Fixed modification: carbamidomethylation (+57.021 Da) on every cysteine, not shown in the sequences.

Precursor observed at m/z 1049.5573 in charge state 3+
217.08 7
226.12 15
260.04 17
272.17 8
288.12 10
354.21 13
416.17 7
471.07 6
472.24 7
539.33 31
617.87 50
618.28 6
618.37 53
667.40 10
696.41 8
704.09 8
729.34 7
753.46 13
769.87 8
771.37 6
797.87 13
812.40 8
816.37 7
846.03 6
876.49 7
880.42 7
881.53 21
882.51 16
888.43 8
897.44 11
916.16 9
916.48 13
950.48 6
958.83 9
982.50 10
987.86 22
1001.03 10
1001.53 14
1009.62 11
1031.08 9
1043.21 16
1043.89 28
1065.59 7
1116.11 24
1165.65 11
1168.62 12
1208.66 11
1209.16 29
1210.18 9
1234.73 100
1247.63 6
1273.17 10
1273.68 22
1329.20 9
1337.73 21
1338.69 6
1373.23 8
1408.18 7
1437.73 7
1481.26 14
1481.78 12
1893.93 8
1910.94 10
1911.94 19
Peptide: AISEAQESVTKTTN(deam)YSTVPQKQTLPVAPR at M+1 (prob. 0.90)
Mods: deamidation on N14
Molecular formula: C136H225N37O48
Theoretical neutral mass: 3144.6303 Da
Explained intensity: 67%
From protein: Zinc finger CCCH domain-containing protein 14 (ZC3H14, Q6PJT7)
Protein's organism: Homo sapiens
Neutral mass: 3145.650 Da (M+1 peak)
Assigned peaks:
1234.73 → y(11)
618.37 → y(11)^2 13C
617.87 → y(11)^2
539.33 → y(5)
1209.16 → y(22)^2
1116.11 → y(20)^2
1273.68 → y(23)^2
1337.73 → y(24)^2
881.53 → y(8)
1911.94 → b(18)
1043.21 → precursor-18^3
226.12 → internal-PQ
1001.53 → y(18)^2
1481.26 → y(27)^2
753.46 → y(7)
354.21 → internal-PQK
1165.65 → y(21)^2
897.44 → b(9)-18
1009.62 → y(9)
667.40 → y(12)^2
288.12 → internal-SEA
958.83 → y(26)^3
1329.20 → y(24)-17^2
1893.93 → b(18)-18
1373.23 → y(25)^2
696.41 → internal-PQKQTL
272.17 → y(2)
729.34 → b(7)
1065.59 → y(19)^2
472.24 → b(5)
1437.73 → b(27)^2
217.08 → internal-SE
816.37 → b(8)
1247.63 → b(23)^2

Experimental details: Organisms in this study: Homo sapiens and Mus musculus. The proteins underwent trypsin digestion. The measurements were made on Q Exactive.